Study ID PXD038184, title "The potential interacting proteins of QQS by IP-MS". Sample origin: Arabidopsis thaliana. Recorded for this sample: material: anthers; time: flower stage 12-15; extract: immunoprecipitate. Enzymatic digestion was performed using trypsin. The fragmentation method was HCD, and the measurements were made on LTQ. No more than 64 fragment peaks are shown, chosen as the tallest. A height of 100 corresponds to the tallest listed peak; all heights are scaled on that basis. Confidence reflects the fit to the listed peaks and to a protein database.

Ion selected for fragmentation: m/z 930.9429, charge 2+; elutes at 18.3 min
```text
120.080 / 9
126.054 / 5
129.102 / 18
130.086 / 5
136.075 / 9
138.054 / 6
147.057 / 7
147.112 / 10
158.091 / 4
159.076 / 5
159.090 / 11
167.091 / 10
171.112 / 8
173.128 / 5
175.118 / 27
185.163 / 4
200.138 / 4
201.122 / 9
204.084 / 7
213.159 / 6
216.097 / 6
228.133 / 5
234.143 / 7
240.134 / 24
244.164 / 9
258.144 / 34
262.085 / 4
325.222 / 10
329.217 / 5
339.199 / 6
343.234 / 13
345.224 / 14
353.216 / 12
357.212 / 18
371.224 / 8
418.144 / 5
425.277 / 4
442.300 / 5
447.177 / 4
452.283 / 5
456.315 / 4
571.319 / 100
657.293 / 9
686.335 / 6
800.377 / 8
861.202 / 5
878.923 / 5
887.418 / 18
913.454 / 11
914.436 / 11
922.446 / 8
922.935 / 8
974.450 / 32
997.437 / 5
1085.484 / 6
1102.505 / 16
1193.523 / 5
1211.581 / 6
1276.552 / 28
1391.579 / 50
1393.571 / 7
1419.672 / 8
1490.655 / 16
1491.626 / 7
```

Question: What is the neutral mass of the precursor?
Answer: In daltons, 1859.871, from (m/z − 1.00728) × 2.

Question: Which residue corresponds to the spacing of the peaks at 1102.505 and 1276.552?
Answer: The gap comes to 174.047. The residue that fits is cysteine (C) with propionamide, residue mass 174.046.

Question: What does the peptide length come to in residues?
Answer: Residues: 17.

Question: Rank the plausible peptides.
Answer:
- IGSLVDC(pam)QSSNDPEGLR - 90%

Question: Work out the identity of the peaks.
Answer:
571.319: y5
1391.579: y12
258.144: b3
974.450: b9
1276.552: y11
175.118: y1
240.134: b3-H2O
887.418: b8
357.212: internal GSLV
1102.505: y10
1490.655: y13
345.224: y3
343.234: a4
353.216: b4-H2O
201.122: internal SL
800.377: y7
371.224: b4
171.112: b2
1085.484: y10-NH3
216.097: internal QS
213.159: internal LV
686.335: y6
173.128: internal SL-CO
452.283: b5-H2O
185.163: internal LV-CO
158.091: y1-NH3

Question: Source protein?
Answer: Protein mago nashi homolog (MAGO, O23676), residues 108 to 124; the same sequence is also encoded elsewhere (other genes: 1).